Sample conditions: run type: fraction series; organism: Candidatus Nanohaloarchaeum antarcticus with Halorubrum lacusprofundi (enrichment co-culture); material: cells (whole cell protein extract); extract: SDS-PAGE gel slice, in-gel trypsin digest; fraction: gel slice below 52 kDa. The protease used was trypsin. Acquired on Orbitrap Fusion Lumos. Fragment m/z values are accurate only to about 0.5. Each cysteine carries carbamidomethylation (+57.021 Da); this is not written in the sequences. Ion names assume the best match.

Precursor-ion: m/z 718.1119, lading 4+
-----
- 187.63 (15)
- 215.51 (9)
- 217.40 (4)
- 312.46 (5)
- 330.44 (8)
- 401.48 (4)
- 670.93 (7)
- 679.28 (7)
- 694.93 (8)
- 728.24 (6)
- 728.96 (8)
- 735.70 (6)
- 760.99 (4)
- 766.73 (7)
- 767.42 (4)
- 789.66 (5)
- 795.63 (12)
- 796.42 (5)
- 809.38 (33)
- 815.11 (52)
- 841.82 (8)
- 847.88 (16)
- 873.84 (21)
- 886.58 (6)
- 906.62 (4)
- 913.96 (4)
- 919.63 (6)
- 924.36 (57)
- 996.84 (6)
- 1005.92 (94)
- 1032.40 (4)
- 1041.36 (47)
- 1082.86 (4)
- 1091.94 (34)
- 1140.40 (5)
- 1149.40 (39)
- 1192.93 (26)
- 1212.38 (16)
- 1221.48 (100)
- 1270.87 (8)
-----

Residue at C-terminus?
R, arginine.

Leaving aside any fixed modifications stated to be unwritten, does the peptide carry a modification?
No, there is none to report.

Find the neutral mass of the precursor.
Neutral mass: 2868.418 Da; formula: (m/z − 1.00728) × 4.

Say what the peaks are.
735.70 [y11++] | 809.38 [y12++] | 873.84 [y13++] | 924.36 [y14++] | 1005.92 [y15++] | 670.93 [y15+++] | 1041.36 [y16++] | 1091.94 [y17++] | 728.24 [y17+++] | 1149.40 [y18++] | 766.73 [y18+++] | 1192.93 [y19++] | 795.63 [y19+++] | 1221.48 [y20++] | 1270.87 [y21++] | 847.88 [y21+++] | 330.44 [b3] | 1212.38 [y20-H2O++] | 215.51 [b4++ or b2]

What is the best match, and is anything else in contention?
ITDVGSDTAYTEFIKYELTRDYLR
Match confidence: 99%
Also possible: none in contention

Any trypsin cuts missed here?
The missed-cleavage count is 2, with no cut after K15 and R20.

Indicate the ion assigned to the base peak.
The ion observed at m/z 1221.48 is y20++. It represents the last 20 residues (GSDTAYTEFIKYELTRDYLR), charge 2+.